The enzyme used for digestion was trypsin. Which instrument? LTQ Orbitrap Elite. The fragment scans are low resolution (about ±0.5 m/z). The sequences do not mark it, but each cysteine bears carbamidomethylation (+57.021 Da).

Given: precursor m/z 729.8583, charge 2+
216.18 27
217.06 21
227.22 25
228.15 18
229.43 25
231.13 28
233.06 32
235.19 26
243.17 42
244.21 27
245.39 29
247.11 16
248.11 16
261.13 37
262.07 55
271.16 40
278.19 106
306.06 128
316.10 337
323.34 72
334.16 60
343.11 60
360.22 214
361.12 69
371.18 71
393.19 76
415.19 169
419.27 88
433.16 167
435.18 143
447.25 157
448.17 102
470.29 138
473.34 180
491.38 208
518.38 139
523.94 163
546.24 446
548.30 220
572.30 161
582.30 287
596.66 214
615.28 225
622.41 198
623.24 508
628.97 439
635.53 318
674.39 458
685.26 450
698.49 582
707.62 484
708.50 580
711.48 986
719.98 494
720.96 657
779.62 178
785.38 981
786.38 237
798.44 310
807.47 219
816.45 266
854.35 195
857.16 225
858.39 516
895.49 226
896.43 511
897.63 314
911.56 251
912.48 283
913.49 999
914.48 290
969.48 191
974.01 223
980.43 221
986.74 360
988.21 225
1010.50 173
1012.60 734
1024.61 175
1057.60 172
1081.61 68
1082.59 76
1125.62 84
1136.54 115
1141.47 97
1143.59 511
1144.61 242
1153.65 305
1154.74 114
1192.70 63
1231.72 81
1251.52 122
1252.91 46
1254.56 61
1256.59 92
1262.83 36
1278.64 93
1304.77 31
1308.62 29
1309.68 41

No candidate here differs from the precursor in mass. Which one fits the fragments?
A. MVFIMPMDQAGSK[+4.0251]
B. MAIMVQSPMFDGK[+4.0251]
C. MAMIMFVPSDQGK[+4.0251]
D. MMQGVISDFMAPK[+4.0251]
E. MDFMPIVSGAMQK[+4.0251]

Which one? B, MAIMVQSPMFDGK[+4.0251].

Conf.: 99%
Annotated peaks:
y(3)	323.34
y(4)	470.29
y(6)	698.49
y(7)	785.38
y(7)^2	393.19
y(8)	913.49
y(9)	1012.60
y(10)	1143.59
y(10)^2	572.30
y(11)	1256.59
y(11)^2	628.97
b(3)	316.10
b(4)	447.25
b(5)	546.24
b(6)	674.39
b(8)	858.39
b(10)	1136.54
b(11)	1251.52
b(12)	1308.62
y(8)-H2O	895.49
y(10)-H2O	1125.62
y(12)-H2O	1309.68
a(4)	419.27
a(5)	518.38
p-H2O^2	720.96
y(7)+i	786.38
y(8)+i	914.48
y(10)+i	1144.61